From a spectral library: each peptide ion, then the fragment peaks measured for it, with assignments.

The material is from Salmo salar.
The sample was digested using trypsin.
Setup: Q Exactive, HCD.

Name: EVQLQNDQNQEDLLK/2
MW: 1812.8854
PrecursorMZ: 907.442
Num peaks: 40
101.07 40 imm Q
129.07 7
129.10 17 y1-H2O
130.09 14 y1-NH3
133.04 100
147.11 27 y1
183.11 19
185.09 8
197.13 9
198.09 7
201.12 40 a2
204.08 11
211.11 23 b2-H2O
213.09 12
218.15 7
228.13 18
229.12 25 b2
232.07 14
242.15 14
246.14 16
260.20 10 y2
296.12 9
314.13 9
339.17 60 b3-H2O
357.18 32 b3
362.20 7
373.12 8
379.16 6
389.15 20
397.17 9
415.18 8
488.31 7 y4
505.78 10
859.45 8 y7
913.49 7
1010.55 57
1102.54 9 y9
1216.57 14 y10
1327.60 7 y11-NH3
1424.71 7
Assignment confidence: probable

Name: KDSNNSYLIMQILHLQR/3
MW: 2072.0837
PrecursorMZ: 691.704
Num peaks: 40
101.07 31 imm Q
104.05 60 imm M
110.07 40 imm H
120.08 30
129.10 87
136.08 99 imm Y
147.11 20
173.13 59
175.12 56 y1
183.15 18
201.12 28
242.15 13 internal QI
244.13 14 b2
251.15 16 internal LH
260.11 41 internal MQ
277.16 48 y4++
303.18 24 y2
333.71 21 y5++
364.24 14 internal ILH
373.19 15 internal IMQ
396.17 13 b7-H2O++
416.26 58 y3
445.77 18 y7-NH3++
553.32 100 y4
646.28 19 b6
666.41 98 y5
686.03 15 parent-NH3+++
752.38 17 b13-NH3++
754.38 13
779.49 74 y6
809.35 35 b7
810.34 13
907.55 67 y7
908.54 19
922.43 63 b8
1035.52 44 b9
1038.59 55 y8
1151.66 16 y9
1166.56 14 b10
1264.76 16 y10
Assignment confidence: secure

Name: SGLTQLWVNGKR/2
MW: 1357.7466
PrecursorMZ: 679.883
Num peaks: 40
101.07 18 imm Q
110.07 16
120.08 27
129.10 38
130.09 17
136.08 21
143.12 15 internal GL-CO
145.06 9 b2
147.11 26
159.09 26 imm W
171.11 10 internal GL
175.12 52 y1
187.14 52 internal LT-CO
197.13 12 internal LT-H2O
201.12 10
213.12 9
215.14 30 internal LT
221.13 8
230.11 29 internal TQ
244.17 9
254.15 13
258.14 29 b3
341.18 29 b4-H2O
343.20 9 internal LTQ
359.19 22 b4
360.23 16 y3
452.22 9
469.24 9 b5-H2O
474.28 32 y4
487.25 10 b5
491.78 12
492.77 10
573.35 51 y5
582.33 9 b6-H2O
583.30 10 b6-NH3
616.38 14
759.43 100 y6
872.51 57 y7
1000.56 38 y8
1101.60 13 y9
Assignment confidence: secure

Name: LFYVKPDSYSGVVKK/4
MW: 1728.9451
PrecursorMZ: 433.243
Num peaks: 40
110.07 13
120.08 100 imm F
126.06 7
129.10 90 y1-H2O
130.09 10 y1-NH3
133.04 4
136.08 90 imm Y
147.11 13 y1
175.12 6
183.15 13
201.12 8
211.14 9
217.13 4
223.00 5
223.11 5
228.17 16 internal VK
233.16 39 a2
235.12 15
235.14 19
244.13 8 internal SGV
255.15 4
261.16 8 b2
272.17 5
275.21 13 y2
283.14 15 internal FY-CO
309.20 5 y6++
311.14 5 internal FY
357.72 7
374.28 9 y3
406.23 5
412.21 9
451.73 8
530.37 13 y5
532.29 17
540.29 11 y10++
604.34 5 y11++
617.40 15 y6
617.81 7
766.40 10
1079.58 10 y10
Assignment confidence: secure